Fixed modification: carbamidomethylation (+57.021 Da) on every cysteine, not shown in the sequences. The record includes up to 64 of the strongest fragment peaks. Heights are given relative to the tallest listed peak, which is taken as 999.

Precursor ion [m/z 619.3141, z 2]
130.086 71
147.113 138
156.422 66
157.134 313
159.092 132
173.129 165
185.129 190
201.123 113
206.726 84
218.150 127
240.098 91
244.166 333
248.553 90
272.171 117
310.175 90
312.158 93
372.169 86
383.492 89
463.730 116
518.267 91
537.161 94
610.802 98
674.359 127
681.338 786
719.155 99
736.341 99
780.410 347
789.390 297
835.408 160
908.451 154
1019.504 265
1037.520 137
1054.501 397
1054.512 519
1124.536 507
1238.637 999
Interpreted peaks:
147.113: y1
310.175: y2
518.267: y4
681.338: y5
780.410: y6
908.451: y7
1037.520: y8
1124.536: y9
201.123: b2
130.086: y1-NH3
1019.504: y8-H2O
312.158: b3-H2O
173.129: a2
610.802: precursor-NH3++
372.169: int. YAH
Candidate sequences:
1. LSEQVYAHYK - 0.99
Modified residues: none
Monoisotopic mass: 1236.6139 Da
Residues whose order the peaks leave open: A7-H8

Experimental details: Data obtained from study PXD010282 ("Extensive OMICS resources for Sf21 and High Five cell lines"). Species listed for the study: Spodoptera frugiperda and Trichoplusia ni. Sample details: strain: High Five; material: cells; extract: tryptic peptides, high pH reversed-phase prefractionated; method: MaxQuant Andromeda peak list, HCD FTMS. Digest: trypsin. Processing: isotope clusters collapsed and converted to charge 1; other peaks left as measured.